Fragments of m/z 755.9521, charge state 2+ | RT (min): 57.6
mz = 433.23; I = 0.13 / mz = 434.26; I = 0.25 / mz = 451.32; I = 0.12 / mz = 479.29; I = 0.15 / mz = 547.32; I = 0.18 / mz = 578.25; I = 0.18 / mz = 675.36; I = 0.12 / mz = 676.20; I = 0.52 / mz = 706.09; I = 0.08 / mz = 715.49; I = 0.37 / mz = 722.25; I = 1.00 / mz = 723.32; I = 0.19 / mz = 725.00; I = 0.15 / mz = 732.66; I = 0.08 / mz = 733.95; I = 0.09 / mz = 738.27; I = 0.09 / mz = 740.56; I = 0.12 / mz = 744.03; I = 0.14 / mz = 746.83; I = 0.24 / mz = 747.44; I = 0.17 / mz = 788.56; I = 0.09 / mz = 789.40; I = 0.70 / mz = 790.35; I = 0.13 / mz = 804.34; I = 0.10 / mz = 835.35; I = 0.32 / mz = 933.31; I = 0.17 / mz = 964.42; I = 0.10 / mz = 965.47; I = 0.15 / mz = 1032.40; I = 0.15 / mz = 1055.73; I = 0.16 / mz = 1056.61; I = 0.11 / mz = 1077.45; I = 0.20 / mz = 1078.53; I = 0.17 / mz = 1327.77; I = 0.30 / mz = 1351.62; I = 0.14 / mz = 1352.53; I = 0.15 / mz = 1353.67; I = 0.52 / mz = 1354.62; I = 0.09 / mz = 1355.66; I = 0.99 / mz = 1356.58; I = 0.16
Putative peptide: [+304.2071]-ELELPSSK[+304.2071] [probable]
Monoisotopic mass: 1509.8900 Da; Precursor mass error: -0.2 ppm; Share of listed intensity explained: 46%; Backbone bonds with an ion: 4 of 7; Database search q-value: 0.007; Protein: Supervillin (SVIL, O95425); Protein's organism: Homo sapiens; Neutral mass: 1509.890 Da; Residues the ladder does not order: P5-K8
Peak annotations: 433.23 y1-H2O, 434.26 b1, 547.32 b2, 676.20 b3, 722.25 y4, 723.32 y4 iso1, 746.83 parent-H2O++, 789.40 b4, 790.35 b4 iso1, 835.35 y5, 964.42 y6, 1032.40 a7, 1077.45 y7, 1078.53 y7 iso1

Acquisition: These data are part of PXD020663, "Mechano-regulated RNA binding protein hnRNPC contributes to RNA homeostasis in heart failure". Origin (species): Homo sapiens. FASP tryptic digestion, TMTpro 16-plex or TMT 10-plex labelling, basic reversed-phase prefractionation into 10 concatenated fractions, nanoLC on C18 Orbitrap Fusion Lumos, data-dependent SPS-MS3 reporter quantitation. Proteins were cut into peptides with trypsin. Instrument and fragmentation method: Orbitrap Fusion Lumos, CID. Fragment tolerance: 0.5 m/z.